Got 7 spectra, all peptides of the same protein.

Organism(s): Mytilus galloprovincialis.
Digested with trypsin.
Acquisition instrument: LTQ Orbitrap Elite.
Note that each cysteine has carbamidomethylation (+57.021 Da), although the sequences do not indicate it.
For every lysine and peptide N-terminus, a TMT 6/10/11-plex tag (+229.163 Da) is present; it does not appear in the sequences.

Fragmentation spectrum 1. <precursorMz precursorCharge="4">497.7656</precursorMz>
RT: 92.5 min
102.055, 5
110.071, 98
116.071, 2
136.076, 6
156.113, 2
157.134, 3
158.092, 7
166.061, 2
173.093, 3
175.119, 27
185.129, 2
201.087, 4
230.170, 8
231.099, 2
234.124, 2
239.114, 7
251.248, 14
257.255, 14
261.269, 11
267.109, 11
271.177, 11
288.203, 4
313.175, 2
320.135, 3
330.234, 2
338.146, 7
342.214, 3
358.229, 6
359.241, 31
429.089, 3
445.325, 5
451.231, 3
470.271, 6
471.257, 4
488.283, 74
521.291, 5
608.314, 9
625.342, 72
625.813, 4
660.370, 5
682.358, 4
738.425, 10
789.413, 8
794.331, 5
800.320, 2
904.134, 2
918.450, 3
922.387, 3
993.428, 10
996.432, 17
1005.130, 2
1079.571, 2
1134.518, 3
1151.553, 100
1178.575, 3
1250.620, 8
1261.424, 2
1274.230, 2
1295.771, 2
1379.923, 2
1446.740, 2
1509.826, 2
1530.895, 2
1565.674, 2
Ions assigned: 175.119 y(1) +R | 288.203 y(2) +L | 359.241 y(3) +A | 488.283 y(4) +E | 625.342 y(5) +H | 313.175 y(5) 2+ | 738.425 y(6) +I | 358.229 b(1) +Q | 521.291 b(2) +Y | 1151.553 b(7) | 1250.620 b(8) +V | 625.813 b(8) 2+ | 682.358 b(9) 2+ +I | 158.092 y(1)-NH3 | 271.177 y(2)-NH3 | 342.214 y(3)-NH3 | 470.271 y(4)-H2O | 471.257 y(4)-NH3 | 608.314 y(5)-NH3 | 660.370 b(3)-NH3 | 789.413 b(4)-NH3 | 918.450 b(5)-NH3 | 1134.518 b(7)-NH3 | 330.234 a(1) | 157.134 internal-AL-CO | 173.093 internal-EA-CO | 185.129 internal-AL | 201.087 internal-EA | 231.099 internal-ET | 239.114 internal-HE-CO | 267.109 internal-HE | 320.135 internal-HEA-H2O | 338.146 internal-HEA | 451.231 internal-IHEA | 102.055 E immonium | 110.071 H immonium | 136.076 Y immonium | 230.170 cleaved tag
Peptide matches:
1. QYREETDVIHEALR, very high

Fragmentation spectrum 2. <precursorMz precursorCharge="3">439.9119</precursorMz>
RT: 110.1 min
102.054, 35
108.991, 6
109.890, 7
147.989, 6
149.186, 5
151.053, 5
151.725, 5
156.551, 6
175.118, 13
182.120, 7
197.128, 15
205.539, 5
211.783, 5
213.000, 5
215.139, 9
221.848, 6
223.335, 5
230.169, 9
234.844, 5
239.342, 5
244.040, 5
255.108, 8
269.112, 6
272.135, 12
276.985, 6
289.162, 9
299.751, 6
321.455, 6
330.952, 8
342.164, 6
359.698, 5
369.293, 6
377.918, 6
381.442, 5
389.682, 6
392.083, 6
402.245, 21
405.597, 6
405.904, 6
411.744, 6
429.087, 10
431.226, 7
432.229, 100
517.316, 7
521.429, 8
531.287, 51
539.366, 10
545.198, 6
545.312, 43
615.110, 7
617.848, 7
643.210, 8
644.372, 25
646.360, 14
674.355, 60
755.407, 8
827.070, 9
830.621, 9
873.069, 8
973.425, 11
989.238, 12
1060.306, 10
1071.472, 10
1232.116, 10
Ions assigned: 175.118 y(1) +R | 289.162 y(2) +N | 402.245 y(3) +I | 531.287 y(4) +E | 644.372 y(5) +L | 432.229 b(2) +SD | 545.312 b(3) +L | 674.355 b(4) +E | 272.135 y(2)-NH3 | 755.407 y(6)-H2O | 517.316 a(3) | 646.360 a(4) | 102.054 E immonium | 230.169 cleaved tag
Peptide matches:
1. SDLELEINR, very high

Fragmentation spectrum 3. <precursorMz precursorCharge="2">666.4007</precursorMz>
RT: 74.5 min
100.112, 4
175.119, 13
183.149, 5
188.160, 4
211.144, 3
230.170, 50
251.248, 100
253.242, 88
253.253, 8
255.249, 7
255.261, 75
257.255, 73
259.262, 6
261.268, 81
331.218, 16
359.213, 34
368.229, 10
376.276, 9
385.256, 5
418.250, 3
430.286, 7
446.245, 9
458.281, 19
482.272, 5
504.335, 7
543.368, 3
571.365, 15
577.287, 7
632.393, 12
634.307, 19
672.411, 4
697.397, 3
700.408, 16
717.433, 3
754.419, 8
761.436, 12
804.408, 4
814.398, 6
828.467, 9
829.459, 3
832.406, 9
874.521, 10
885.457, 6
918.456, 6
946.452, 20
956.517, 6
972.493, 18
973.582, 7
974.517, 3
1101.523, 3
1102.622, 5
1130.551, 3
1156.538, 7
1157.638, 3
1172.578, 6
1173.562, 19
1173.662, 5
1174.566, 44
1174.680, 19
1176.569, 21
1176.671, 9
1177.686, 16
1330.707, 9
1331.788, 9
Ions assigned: 376.276 y(1) +K | 504.335 y(2) +Q | 632.393 y(3) +Q | 761.436 y(4) +E | 874.521 y(5) +L | 973.582 y(6) +V | 359.213 b(1) +E | 458.281 b(2) +V | 571.365 b(3) +L | 700.408 b(4) +E | 828.467 b(5) +Q | 956.517 b(6) +Q | 331.218 a(1) | 430.286 a(2) | 543.368 a(3) | 672.411 a(4) | 1331.788 precursor | 230.170 cleaved tag
Peptide matches:
1. EVLEQQK, very high
Apparently also in the isolation window: ESMGPTNPIR (2+), giving 175.119 y(1) | 385.256 y(3) | 446.245 b(2) | 577.287 b(3) | 634.307 b(4) | 697.397 y(6) | 754.419 y(7) | 832.406 b(6) | 885.457 y(8) | 946.452 b(7) | 972.493 y(9)

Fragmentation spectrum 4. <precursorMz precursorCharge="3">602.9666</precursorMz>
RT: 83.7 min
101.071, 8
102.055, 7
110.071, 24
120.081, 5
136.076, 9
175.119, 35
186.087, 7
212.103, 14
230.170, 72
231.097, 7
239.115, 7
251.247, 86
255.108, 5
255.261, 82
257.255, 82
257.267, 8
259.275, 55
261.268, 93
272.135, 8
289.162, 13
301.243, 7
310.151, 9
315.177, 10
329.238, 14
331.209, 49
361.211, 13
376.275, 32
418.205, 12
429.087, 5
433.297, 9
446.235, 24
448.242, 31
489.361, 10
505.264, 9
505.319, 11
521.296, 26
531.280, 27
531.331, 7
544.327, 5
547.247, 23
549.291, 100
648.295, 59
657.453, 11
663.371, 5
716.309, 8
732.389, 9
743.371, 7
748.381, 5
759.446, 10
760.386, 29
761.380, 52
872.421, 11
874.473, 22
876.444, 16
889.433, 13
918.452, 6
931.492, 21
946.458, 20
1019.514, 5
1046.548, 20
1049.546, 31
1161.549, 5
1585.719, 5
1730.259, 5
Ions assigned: 175.119 y(1) +R | 289.162 y(2) +N | 418.205 y(3) +E | 547.247 y(4) +E | 648.295 y(5) +T | 761.380 y(6) +L | 889.433 y(7) +Q | 946.458 y(8) +G | 1161.549 y(10) +NT | 361.211 b(1) +M | 448.242 b(2) +S | 549.291 b(3) +T | 760.386 b(5) +PN | 918.452 b(7) +TG | 272.135 y(2)-NH3 | 531.280 b(3)-H2O | 521.296 a(3) | 732.389 a(5) | 101.071 Q immonium | 102.055 E immonium | 230.170 cleaved tag
Peptide matches:
1. MSTPNTGQLTEENR, very high

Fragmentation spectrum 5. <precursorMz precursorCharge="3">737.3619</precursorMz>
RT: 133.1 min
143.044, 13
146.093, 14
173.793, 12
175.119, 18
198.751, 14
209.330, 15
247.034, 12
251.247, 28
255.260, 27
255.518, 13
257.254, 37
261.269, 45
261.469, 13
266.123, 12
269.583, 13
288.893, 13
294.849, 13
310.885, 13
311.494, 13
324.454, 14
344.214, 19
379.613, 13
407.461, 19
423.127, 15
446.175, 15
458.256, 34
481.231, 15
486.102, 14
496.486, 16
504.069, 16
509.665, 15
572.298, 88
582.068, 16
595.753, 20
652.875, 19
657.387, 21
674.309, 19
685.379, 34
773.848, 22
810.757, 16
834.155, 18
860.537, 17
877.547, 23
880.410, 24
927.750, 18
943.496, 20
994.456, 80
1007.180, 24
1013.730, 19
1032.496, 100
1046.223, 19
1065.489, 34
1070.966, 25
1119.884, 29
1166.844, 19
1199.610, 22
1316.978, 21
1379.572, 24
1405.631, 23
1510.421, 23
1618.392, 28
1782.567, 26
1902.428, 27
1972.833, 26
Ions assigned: 175.119 y(1) +R | 880.410 y(7) | 994.456 y(8) +N | 1065.489 y(9) +A | 344.214 b(1) +N | 458.256 b(2) +N | 572.298 b(3) +N | 685.379 b(4) +L | 1032.496 b(7) +TMD | 657.387 a(4)
Peptide matches:
1. NNNLTMDLANANVEYER, very high

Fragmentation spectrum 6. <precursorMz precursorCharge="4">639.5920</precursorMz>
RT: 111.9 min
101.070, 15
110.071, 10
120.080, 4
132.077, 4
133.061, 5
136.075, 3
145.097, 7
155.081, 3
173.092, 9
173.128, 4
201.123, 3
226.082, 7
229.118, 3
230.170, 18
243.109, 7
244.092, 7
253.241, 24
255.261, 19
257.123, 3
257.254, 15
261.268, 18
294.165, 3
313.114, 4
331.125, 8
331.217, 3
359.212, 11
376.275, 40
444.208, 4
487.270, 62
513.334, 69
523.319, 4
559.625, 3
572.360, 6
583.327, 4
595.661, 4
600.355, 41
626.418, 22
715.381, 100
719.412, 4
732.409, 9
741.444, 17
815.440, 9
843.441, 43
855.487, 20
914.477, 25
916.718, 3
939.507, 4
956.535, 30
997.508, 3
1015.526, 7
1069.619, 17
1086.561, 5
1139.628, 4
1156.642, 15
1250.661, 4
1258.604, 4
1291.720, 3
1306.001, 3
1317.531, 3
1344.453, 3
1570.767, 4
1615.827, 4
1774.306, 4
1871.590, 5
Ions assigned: 376.275 y(1) +K | 513.334 y(2) +H | 626.418 y(3) +I | 741.444 y(4) +D | 855.487 y(5) +N | 956.535 y(6) +T | 1069.619 y(7) +L | 1156.642 y(8) +S | 359.212 b(1) +E | 487.270 b(2) +Q | 600.355 b(3) +L | 715.381 b(4) +D | 843.441 b(5) +Q | 914.477 b(6) +A | 1015.526 b(7) +T | 1086.561 b(8) +A | 939.507 y(6)-NH3 | 1139.628 y(8)-NH3 | 583.327 b(3)-NH3 | 997.508 b(7)-H2O | 331.217 a(1) | 572.360 a(3) | 815.440 a(5) | 145.097 internal-AT-CO | 155.081 internal-AT-H2O | 173.092 internal-AT | 173.128 internal-SL-CO | 201.123 internal-SL | 229.118 internal-LD | 243.109 internal-NQ | 244.092 internal-DQ | 257.123 internal-AAN | 313.114 internal-TND-H2O | 331.125 internal-TND | 444.208 internal-LTND | 101.070 Q immonium | 110.071 H immonium | 230.170 cleaved tag
Peptide matches:
1. EQLDQATAANQSLTNDIHK, very high

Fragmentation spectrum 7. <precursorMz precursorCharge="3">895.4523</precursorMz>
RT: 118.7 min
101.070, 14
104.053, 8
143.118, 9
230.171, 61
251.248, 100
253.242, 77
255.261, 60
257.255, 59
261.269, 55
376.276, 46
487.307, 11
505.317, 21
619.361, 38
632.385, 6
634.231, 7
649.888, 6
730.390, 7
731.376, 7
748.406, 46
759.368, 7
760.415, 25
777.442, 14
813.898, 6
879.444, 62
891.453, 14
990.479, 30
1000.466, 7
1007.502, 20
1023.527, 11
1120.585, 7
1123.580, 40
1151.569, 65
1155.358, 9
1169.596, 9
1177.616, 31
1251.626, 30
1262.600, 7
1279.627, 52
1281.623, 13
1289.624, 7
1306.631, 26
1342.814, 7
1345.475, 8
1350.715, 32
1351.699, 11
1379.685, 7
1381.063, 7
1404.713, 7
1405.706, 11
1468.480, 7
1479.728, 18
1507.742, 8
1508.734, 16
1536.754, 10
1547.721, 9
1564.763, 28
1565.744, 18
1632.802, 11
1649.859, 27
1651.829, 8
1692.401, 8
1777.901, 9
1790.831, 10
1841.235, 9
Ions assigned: 376.276 y(1) +K | 505.317 y(2) +E | 619.361 y(3) +N | 748.406 y(4) +E | 879.444 y(5) +M | 1007.502 y(6) +Q | 1120.585 y(7) +L | 1177.616 y(8) +G | 1405.706 y(10) +VE | 777.442 b(4) | 1151.569 b(7) +MNE | 1279.627 b(8) +Q | 1507.742 b(10) +VE | 1564.763 b(11) +G | 487.307 y(2)-H2O | 730.390 y(4)-H2O | 731.376 y(4)-NH3 | 990.479 y(6)-NH3 | 1289.624 y(9)-NH3 | 760.415 b(4)-NH3 | 891.453 b(5)-NH3 | 1262.600 b(8)-NH3 | 1547.721 b(11)-NH3 | 1123.580 a(7) | 1251.626 a(8) | 101.070 Q immonium | 104.053 M immonium | 230.171 cleaved tag
Peptide matches:
1. VRYEMNEQVEGLQMENEK, very high

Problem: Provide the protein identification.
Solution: Rootletin (MGAL_10B030738, A0A8B6DTX0).